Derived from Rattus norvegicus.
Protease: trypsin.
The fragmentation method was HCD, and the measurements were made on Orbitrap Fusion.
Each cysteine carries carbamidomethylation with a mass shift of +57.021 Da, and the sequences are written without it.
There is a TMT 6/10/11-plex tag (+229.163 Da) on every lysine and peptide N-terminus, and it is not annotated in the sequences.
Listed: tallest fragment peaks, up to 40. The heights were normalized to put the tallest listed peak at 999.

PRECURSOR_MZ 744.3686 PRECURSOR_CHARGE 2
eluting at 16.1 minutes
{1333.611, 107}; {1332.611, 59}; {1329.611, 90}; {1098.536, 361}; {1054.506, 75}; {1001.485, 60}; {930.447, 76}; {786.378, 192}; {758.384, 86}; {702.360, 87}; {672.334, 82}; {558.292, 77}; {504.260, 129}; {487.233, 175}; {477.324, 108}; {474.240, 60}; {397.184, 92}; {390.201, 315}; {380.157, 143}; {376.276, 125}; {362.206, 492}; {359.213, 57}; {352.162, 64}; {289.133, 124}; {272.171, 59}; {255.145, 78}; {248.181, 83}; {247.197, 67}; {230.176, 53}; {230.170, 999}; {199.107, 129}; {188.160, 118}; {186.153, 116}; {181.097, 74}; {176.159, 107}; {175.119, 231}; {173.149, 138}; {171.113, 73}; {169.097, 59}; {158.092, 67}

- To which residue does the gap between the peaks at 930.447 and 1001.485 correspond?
  The spacing comes out at 71.038. That corresponds to alanine (A), residue mass 71.037.

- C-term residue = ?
  Arginine (R)

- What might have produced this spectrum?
  * CPAGGNPTPTMR - 99%

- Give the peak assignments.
  158.092 y1-NH3
169.097 internal PA
171.113 internal PT-CO
175.119 y1
181.097 internal PT-H2O
199.107 internal PT
230.170 intact tag
289.133 y2-NH3
362.206 a1
390.201 b1
397.184 internal PAGGN
487.233 y4-NH3
504.260 y4
558.292 b3
672.334 b5
702.360 y6
758.384 a6
786.378 b6
930.447 y9
1001.485 y10
1098.536 y11